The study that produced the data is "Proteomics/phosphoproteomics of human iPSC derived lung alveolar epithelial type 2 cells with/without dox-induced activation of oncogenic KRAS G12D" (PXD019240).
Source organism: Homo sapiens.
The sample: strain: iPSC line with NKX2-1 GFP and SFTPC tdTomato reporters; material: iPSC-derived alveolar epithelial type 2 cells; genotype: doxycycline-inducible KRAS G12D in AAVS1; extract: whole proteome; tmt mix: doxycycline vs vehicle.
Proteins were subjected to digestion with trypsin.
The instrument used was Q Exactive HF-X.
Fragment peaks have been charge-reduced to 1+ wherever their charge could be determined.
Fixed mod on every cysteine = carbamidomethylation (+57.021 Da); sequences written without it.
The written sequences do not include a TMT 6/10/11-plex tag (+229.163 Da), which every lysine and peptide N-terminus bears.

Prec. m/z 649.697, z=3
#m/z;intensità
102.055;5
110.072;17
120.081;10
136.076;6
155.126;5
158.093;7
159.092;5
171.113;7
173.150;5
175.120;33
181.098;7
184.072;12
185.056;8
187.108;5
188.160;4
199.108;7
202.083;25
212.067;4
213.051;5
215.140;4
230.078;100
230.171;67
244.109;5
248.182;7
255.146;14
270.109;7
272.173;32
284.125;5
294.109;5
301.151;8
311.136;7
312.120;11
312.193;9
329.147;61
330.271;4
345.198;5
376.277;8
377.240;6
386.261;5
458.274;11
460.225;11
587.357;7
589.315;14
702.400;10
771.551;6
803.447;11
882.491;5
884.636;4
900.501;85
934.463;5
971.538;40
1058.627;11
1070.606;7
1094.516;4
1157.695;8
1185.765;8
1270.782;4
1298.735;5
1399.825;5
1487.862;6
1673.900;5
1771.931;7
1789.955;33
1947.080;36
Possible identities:
  DDQLKVIECNVR: 90%
Theoretical neutral mass: 1946.0661 Da; Matched intensity: 23%; Backbone bonds with an ion: 8 of 11; From protein: Multifunctional protein CAD (CAD, P27708); Residues: 1207-1218; Taxon: Homo sapiens; Order not fixed by the main ion series: Q3-K5, C9-N10
Ion assignments:
230.171: tag ion
1947.080: parent
175.120: y1
1058.627: b5
460.225: b2
1157.695: b6
158.093: y1-NH3
1487.862: y10
102.055: immonium E
1673.900: b10
1399.825: b8
345.198: b1
1270.782: b7